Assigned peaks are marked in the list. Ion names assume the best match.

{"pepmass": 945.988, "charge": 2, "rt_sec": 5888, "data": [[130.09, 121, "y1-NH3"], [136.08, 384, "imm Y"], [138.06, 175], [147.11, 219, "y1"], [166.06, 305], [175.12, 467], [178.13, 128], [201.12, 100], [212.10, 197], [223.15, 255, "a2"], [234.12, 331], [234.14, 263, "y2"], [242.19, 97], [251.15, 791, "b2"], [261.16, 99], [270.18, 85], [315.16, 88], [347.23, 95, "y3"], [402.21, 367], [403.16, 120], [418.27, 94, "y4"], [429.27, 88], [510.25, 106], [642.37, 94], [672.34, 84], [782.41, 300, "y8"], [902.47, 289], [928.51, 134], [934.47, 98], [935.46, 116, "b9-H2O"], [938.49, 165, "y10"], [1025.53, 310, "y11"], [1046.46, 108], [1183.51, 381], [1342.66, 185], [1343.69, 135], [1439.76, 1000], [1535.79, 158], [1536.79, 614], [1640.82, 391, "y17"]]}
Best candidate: LHPNSGFLSGVGSGYAISK [fairly confident]
Mods: none
Formula: C85H131N23O26
Theoretical neutral mass: 1889.9636 Da
Explained intensity: 37%
Backbone bonds with an ion: 8 of 18
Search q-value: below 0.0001
Residues whose order the peaks leave open: L1-H2, P3-L8, G10-V11, G12-Y15

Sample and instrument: In terms of species, the sample is from Schistosoma mansoni. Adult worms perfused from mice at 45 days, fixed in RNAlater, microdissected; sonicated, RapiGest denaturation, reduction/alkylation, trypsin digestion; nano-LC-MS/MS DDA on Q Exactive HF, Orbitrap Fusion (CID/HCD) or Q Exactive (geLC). Recorded for this sample: material: male head; time: adult, 45 days after mouse infection; sex: male. Proteins were subjected to digestion with trypsin.